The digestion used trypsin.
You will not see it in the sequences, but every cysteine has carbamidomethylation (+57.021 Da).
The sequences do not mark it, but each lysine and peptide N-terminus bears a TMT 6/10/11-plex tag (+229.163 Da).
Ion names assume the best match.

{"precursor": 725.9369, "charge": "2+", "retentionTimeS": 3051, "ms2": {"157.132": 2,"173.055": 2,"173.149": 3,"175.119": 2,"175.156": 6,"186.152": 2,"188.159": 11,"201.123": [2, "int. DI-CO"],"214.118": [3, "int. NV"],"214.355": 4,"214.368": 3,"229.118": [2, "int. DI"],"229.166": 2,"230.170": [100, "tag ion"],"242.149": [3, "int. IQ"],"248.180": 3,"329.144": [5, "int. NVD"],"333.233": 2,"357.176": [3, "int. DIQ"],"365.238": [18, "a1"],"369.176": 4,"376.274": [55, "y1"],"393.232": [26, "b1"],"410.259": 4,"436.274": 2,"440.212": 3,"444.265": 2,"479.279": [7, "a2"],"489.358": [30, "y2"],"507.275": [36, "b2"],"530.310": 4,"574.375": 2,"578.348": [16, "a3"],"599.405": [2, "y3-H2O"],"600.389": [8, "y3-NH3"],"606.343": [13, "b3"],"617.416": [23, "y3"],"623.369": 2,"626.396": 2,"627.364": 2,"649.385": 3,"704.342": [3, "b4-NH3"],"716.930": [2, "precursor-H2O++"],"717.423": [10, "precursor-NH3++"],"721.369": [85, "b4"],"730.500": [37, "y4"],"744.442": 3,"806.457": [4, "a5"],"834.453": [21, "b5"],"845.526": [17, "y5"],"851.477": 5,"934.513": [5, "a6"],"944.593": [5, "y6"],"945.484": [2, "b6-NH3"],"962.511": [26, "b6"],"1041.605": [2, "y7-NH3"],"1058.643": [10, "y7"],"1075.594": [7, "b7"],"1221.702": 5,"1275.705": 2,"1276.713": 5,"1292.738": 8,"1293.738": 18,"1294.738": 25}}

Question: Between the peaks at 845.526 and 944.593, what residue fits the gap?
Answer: Spacing 99.067 -> valine (V), residue mass 99.068.

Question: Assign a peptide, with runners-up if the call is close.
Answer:
#1 YNVDIQIK (confidence 99%)

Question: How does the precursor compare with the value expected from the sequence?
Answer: Computed m/z 725.9371, giving -0.3 ppm error.

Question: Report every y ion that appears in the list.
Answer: y1, y2, y3, y4, y5, y6 and y7.

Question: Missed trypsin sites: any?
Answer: Missed sites: 0.